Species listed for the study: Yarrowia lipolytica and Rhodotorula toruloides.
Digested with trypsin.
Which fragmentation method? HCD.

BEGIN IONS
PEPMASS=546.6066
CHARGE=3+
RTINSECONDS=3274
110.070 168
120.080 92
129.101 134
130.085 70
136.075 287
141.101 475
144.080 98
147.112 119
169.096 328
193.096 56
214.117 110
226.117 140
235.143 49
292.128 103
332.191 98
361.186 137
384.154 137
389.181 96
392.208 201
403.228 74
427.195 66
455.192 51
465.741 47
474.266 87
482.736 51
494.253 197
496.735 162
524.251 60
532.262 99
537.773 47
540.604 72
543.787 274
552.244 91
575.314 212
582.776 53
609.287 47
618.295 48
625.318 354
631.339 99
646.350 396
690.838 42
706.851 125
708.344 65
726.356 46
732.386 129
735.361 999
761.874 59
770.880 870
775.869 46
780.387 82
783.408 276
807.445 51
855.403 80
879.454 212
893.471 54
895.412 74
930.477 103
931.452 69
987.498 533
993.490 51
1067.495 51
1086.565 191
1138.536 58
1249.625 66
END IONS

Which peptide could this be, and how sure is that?
PAGYYVGFHATAAGQK, 99%

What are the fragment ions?
110.070  imm. H
120.080  imm. F
129.101  y1-H2O
130.085  y1-NH3
136.075  imm. Y
141.101  a2
147.112  y1
169.096  b2
226.117  b3
292.128  int(AGY)
332.191  y3
361.186  a4
384.154  int(GYY)
389.181  b4
392.208  y8++
403.228  y4
455.192  int(AGYY)
465.741  y9++
474.266  y5
494.253  y10++
496.735  b9++
524.251  a5
540.604  parent-H2O+++
543.787  y11++
552.244  b5
575.314  y6
582.776  b11++
609.287  b12-H2O++
618.295  b12++
625.318  y12++
646.350  y7
706.851  y13++
726.356  y14-H2O++
735.361  y14++
761.874  y15-H2O++
770.880  y15++
783.408  y8
855.403  b8
930.477  y9
987.498  y10
1086.565  y11
1249.625  y12

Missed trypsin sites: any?
None present.

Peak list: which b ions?
b2, b3, b4, b5, b8, b9, b11 and b12.

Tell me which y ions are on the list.
y1, y3, y4, y5, y6, y7, y8, y9, y10, y11, y12, y13, y14 and y15.